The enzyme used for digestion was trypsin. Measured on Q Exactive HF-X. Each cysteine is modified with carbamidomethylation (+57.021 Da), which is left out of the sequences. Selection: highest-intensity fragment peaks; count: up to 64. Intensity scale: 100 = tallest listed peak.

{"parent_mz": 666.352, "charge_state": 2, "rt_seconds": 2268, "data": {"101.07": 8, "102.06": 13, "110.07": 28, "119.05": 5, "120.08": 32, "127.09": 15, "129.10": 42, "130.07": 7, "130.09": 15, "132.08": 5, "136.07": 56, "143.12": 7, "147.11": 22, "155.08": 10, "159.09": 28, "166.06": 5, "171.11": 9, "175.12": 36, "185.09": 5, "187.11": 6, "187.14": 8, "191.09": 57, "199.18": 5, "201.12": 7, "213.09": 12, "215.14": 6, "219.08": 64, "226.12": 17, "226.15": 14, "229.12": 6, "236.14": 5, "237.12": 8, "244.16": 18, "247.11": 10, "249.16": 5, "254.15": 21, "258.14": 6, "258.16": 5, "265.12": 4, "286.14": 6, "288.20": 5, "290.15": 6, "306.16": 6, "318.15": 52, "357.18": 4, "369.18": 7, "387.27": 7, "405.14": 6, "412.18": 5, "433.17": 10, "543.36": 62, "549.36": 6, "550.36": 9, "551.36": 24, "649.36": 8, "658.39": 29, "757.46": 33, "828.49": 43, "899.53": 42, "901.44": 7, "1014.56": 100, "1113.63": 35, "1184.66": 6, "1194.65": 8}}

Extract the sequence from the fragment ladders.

Precursor m/z = 666.352, charge = 2+, neutral mass = 1330.689 Da.

y fragments, read from the C-terminus, starting with one water and one proton (19.018):
y1 175.12: +156.10 = R
y2 288.20: +113.08 = L/I
y3 387.27: +99.07 = V
y? 543.36: +156.09 = possibly R, or G + V (order not shown)
y? 658.39: +115.03 = D
y? 757.46: +99.07 = V
y? 828.49: +71.03 = A
y? 899.53: +71.04 = A
y? 1014.56: +115.03 = D
y? 1113.63: +99.07 = V
y? 1184.66: +71.03 = A
Gap between the last y ion and the whole peptide (MH+): 147.04 = M(+15.99)

The b ions, taken from the N-terminus, build up from a proton (1.007):
b2 219.08: +218.07 = possibly A + M(+15.99), or M + S (order not shown)
b3 318.15: +99.07 = V
b4 433.17: +115.02 = D

These singly charged ions give only part of the sequence: M[Oxidation]AVDAAVD[156.09 Da]VLR. Any L could be I.

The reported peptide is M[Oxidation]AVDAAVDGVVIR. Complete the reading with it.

GV weighs 156.090, for the gap of 156.09.
Calculated mass 1330.691 Da; observed 1330.689 Da.

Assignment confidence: almost certain
Fragment matches: 1014.56 (y10) | 219.08 (b2) | 543.36 (y5) | 191.09 (a2) | 318.15 (b3) | 828.49 (y8) | 899.53 (y9) | 175.12 (y1) | 1113.63 (y11) | 757.46 (y7) | 658.39 (y6) | 254.15 (b3-CH4SO) | 433.17 (b4) | 155.08 (b2-CH4SO) | 171.11 (internal AV) | 369.18 (b4-CH4SO) | 387.27 (y3) | 143.12 (internal AV-CO) | 1184.66 (y12) | 290.15 (a3) | 286.14 (internal AVD) | 288.20 (y2) | 357.18 (internal AVDA)